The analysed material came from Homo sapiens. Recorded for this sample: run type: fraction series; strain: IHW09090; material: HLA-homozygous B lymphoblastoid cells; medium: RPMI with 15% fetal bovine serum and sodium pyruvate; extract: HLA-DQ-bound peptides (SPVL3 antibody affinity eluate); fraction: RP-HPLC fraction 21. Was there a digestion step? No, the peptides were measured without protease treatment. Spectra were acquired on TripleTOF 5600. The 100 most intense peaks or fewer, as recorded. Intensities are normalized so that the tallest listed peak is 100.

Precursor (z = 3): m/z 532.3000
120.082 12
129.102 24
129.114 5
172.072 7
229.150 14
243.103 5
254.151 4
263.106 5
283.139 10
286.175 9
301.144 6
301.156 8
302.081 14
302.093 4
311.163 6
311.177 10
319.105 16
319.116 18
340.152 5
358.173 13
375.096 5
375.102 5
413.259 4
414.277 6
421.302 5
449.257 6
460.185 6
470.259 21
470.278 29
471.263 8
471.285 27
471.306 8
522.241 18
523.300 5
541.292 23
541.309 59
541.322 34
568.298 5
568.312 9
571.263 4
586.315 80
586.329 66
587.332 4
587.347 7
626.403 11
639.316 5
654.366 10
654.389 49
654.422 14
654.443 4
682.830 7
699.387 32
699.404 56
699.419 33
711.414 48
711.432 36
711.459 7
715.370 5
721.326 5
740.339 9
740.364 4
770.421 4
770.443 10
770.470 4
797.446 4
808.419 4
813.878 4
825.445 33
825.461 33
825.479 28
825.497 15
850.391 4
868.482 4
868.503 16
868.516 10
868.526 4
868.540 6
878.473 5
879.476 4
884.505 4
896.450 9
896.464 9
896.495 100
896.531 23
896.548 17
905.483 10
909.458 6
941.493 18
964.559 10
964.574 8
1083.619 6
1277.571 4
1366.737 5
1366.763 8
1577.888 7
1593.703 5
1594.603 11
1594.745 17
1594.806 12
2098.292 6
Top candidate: RVVDALGNAIDGKGPI
Est. probability: 90%
Close rivals: -
Formula: C69H119N21O22 | Mass error: -3.6 ppm | Explained intensity: 40% | Bond coverage: 10 of 15 | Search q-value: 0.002 | Protein match: ATP synthase F(1) complex subunit alpha, mitochondrial (ATP5F1A, P25705) | Precursor neutral mass: 1593.878 Da
Peak identities: 129.114 = a1; 229.150 = y2; 286.175 = y3; 358.173 = int DGKG; 414.277 = y4; 470.278 = b4; 523.300 = b5-18; 541.309 = b5; 568.312 = y6-18; 586.315 = y6; 654.389 = b6; 699.404 = y7; 711.414 = b7; 770.443 = y8; 808.419 = b8-17; 825.461 = b8; 868.503 = a9; 878.473 = b9-18; 879.476 = b9-18 13C; 896.495 = b9; 941.493 = y10; 1366.737 = b14